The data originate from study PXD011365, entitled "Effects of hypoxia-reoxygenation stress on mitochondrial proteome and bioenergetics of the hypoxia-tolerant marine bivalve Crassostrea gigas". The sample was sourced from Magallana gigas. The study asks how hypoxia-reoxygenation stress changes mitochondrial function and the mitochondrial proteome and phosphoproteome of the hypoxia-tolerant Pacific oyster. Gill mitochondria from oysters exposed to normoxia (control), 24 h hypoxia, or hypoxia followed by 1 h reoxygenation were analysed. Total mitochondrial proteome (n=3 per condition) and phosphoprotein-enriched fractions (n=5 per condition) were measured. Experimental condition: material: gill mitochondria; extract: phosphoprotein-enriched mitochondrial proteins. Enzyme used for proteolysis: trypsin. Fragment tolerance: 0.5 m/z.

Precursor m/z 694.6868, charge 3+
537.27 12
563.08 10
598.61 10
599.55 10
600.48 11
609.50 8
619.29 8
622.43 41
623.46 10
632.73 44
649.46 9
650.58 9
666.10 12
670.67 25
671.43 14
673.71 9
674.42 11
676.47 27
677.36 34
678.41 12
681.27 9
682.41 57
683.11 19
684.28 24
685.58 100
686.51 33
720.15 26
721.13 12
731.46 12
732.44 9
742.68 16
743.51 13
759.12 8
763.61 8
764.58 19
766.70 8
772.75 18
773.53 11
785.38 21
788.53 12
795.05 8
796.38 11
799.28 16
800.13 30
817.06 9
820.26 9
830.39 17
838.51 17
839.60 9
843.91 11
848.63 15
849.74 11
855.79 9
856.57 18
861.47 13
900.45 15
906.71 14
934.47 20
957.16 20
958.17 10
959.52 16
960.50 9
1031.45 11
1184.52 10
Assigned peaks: 537.27 y4, 684.28 y5 +F, 785.38 y6 +T, 622.43 y10++, 763.61 y13++ +NAP, 1184.52 b11, 649.46 b12++ +I, 817.06 b15++ +TFS
Rank 1: EVTVQNAPVMDITFSQFR
Reliability: 90%
Modifications: none
Calculated monoisotopic mass: 2081.0252 Da
Precursor error: +6.4 ppm
Matched intensity: 12%
Cleavages seen: 7 of 17
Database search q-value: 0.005
Neutral mass: 2081.039 Da
Residues whose order the peaks leave open: E1-Q5, N6-P8, V9-D11, Q16-R18